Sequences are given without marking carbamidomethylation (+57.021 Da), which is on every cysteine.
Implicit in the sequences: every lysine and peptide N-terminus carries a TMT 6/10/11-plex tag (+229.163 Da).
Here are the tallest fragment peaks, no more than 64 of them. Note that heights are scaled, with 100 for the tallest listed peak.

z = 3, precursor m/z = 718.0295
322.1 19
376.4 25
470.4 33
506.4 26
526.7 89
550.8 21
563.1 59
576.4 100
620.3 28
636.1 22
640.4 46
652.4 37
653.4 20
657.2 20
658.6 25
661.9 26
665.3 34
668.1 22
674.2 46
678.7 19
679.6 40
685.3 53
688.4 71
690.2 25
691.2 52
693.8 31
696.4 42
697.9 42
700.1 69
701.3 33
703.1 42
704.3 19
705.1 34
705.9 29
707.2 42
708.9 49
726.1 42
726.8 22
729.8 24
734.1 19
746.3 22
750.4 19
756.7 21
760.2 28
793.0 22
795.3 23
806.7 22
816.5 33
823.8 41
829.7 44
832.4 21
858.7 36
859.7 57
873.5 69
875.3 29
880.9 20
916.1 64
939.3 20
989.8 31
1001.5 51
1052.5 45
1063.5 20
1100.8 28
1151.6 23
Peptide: SSDCPYIVQFYGALFR
Confidence: very strong, 99%
Modified residues: only the fixed ones
Formula: C97[13C]4H147N22[15N]O27S
Calculated monoisotopic mass: 2151.0662 Da
Mass error: +0.2 ppm
Share of listed intensity explained: 32%
Organism: Homo sapiens
Residues whose order the peaks leave open: S1-S2, D3-Y6, F10-Y11
Matched peaks: 322.1 [y2]; 506.4 [y4]; 550.8 [y9++]; 563.1 [y5]; 576.4 [b8++]; 640.4 [b9++]; 795.3 [b11++]; 823.8 [b12++]; 859.7 [b13++]; 873.5 [y7]; 875.3 [y14++]; 916.1 [b14++]; 939.3 [b6]; 989.8 [b15++]; 1001.5 [y8]; 1052.5 [b7]; 1151.6 [b8]

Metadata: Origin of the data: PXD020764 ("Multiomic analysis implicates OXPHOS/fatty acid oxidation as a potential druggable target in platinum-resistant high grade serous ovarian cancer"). Sampled organism(s): Homo sapiens. Conditions of this sample: material: cells; health: high grade serous ovarian cancer; extract: acetyl-lysine peptide enrichment (acetylome); multiplexed conditions: cell line pairs (platinum-sensitive and resistant), carboplatin 8 h, 24 h or vehicle, plus bridge channel. Proteins were digested with trypsin. Peptides were fragmented with CID and the spectra were recorded on Orbitrap Fusion. MS2 resolution: low (0.5 m/z tolerance).